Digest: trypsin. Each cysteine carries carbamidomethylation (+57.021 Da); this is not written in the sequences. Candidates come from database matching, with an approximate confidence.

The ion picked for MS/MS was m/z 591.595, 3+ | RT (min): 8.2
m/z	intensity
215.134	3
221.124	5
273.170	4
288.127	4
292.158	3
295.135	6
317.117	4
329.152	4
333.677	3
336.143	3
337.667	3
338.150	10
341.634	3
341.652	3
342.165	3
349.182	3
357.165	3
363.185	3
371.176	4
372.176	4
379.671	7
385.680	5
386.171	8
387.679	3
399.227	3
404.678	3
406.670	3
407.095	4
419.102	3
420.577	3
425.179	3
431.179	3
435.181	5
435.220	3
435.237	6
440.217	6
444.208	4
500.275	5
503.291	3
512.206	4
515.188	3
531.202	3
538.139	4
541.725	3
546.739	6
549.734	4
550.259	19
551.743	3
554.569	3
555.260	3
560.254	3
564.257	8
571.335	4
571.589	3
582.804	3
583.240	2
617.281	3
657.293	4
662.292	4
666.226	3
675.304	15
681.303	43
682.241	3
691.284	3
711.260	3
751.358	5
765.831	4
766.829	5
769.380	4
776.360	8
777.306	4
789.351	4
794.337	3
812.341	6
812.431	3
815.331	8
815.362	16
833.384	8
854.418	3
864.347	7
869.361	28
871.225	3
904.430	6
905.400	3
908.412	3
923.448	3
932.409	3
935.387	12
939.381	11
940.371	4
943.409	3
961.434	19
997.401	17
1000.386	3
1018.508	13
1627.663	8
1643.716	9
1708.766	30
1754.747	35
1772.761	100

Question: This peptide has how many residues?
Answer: It contains 15 residues.

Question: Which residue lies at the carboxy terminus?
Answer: Lysine [K].

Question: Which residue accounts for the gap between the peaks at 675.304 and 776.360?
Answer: Taking the difference yields 101.056, in agreement with threonine (T), residue mass 101.048.

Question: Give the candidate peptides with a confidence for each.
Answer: ELREM(+15.99)TGAGMMDCKK
Estimated probability: 99%
Also possible: -

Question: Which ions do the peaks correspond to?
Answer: a(2) = 215.134; b(5)-H2O++ = 329.152; b(6)-H2O++ = 379.671; b(3) = 399.227; y(6)++ = 406.670; y(7)++ = 435.181; y(3) = 435.237; b(8)-NH3++ = 444.208; internal MMDC = 538.139; b(10)++ = 546.739; y(10)++ = 549.734; y(4) = 550.259; b(5)-H2O = 657.293; b(5) = 675.304; y(5) = 681.303; y(13)++ = 765.831; b(7)-CH4SO = 769.380; b(6) = 776.360; y(6)-H2O = 794.337; y(6) = 812.341; b(7)-H2O = 815.362; b(7) = 833.384; y(7) = 869.361; b(8) = 904.430; b(9)-H2O = 943.409; b(9) = 961.434; y(9) = 997.401; y(14) = 1643.716; prec = 1772.761

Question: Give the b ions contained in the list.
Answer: b3, b5, b6, b7, b8, b9 and b10.

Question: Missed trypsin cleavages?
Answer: missed=2; after R3 and K14.

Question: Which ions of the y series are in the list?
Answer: y3, y4, y5, y6, y7, y9, y10, y13 and y14.

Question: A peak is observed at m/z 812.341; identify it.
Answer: The peak at m/z 812.341 is assigned to y(6), which represents the last 6 residues (MMDCKK), charge 1+.